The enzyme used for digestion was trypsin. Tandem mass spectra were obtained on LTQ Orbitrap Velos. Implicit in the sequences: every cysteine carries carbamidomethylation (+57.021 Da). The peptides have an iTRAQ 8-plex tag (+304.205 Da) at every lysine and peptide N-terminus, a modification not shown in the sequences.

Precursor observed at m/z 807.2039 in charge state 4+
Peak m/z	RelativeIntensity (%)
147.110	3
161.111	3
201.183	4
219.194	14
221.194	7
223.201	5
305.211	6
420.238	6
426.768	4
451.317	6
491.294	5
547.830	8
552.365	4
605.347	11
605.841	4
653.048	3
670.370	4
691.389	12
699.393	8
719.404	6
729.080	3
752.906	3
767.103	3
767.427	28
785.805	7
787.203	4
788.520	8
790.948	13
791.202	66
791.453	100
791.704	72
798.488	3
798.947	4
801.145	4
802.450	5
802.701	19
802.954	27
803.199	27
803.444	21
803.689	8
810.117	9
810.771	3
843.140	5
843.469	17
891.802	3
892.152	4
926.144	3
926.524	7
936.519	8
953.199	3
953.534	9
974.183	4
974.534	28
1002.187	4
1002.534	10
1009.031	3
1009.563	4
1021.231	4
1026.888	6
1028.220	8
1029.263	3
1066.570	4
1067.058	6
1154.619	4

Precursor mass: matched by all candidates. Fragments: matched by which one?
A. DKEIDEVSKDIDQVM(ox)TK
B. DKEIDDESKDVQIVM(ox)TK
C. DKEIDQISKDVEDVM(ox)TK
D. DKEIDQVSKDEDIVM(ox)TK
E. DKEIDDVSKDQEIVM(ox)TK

A. The number of matched b and y ions is 18 for A, 12 for B, 12 for C, 12 for D and 12 for E.

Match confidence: confident
Peaks accounted for: 305.211 (whole tag) | 420.238 (b1) | 426.768 (b2(2+)) | 451.317 (y1) | 491.294 (b3(2+)) | 547.830 (b4(2+)) | 552.365 (y2) | 605.347 (b5(2+)) | 653.048 (b9(3+)) | 691.389 (b10(3+)) | 699.393 (y3) | 719.404 (b7(2+)) | 729.080 (b11(3+)) | 767.427 (b12(3+)) | 791.202 (parent-CH4SO(4+)) | 791.453 (parent-CH4SO(4+)+i) | 791.704 (parent-CH4SO(4+)+2i) | 802.701 (parent-H2O(4+)) | 802.954 (parent-NH3(4+)) | 803.199 (parent-NH3(4+)+i) | 803.444 (parent-NH3(4+)+2i) | 803.689 (parent-NH3(4+)+3i) | 810.117 (b13(3+)) | 843.140 (b14(3+)) | 892.152 (b15(3+)) | 926.524 (y5) | 1066.570 (y13(2+))